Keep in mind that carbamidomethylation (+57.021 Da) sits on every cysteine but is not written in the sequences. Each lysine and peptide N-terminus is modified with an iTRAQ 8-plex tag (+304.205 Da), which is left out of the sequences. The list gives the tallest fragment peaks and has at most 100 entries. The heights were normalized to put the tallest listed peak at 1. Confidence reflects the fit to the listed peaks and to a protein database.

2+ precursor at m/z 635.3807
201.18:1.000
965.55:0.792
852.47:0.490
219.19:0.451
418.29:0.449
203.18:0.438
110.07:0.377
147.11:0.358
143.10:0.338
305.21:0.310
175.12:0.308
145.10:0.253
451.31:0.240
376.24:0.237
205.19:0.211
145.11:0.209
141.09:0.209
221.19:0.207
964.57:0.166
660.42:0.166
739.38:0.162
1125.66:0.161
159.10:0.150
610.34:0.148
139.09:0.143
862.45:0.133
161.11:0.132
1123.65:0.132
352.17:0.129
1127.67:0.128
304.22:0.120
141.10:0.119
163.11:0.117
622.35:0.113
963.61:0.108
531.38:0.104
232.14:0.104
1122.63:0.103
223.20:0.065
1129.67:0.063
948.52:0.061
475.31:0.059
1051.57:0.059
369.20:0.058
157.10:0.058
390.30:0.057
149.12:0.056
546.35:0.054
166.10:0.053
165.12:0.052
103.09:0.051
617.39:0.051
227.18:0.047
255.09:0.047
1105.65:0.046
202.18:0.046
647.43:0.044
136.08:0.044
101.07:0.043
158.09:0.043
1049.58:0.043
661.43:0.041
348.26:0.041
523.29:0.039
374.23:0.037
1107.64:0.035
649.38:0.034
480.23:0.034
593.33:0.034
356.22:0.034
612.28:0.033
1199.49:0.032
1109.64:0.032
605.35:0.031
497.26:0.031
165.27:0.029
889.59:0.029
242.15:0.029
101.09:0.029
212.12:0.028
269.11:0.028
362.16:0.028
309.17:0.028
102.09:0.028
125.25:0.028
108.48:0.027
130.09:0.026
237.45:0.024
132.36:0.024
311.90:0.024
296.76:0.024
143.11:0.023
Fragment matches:
y7+ 852.47
b1+ 418.29
imm(H) 110.07
tag ion 305.21
y1+ 175.12
b3+ 660.42
y6+ 739.38
y5+ 610.34
y3-NH3+ 352.17
b2+ 531.38
y2+ 232.14
y3+ 369.20
a1+ 390.30
imm(Q) 101.07
y1-NH3+ 158.09
y4-NH3+ 480.23
internal IEI 356.22
y4+ 497.26
Sequences that fit:
1. IIEIQHGR, probability 99%
PTMs: only the fixed ones
Formula: C49[13C]7H96N17[15N]O15
Calculated mass: 1268.7508 Da
Precursor error: -3.1 ppm
Matched intensity: 26%
Cleavages seen: 7 of 7
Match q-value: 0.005
Neutral mass: 1268.747 Da

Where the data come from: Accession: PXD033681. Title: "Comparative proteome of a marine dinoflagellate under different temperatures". Species: Prorocentrum donghaiense. Sample details: material: cells; medium: K medium in filtered seawater (30 psu); itraq mix: 19, 22, 25 and 28 °C, two biological replicates each. Cleavage enzyme: trypsin. Spectra from Q Exactive, fragmentation method HCD.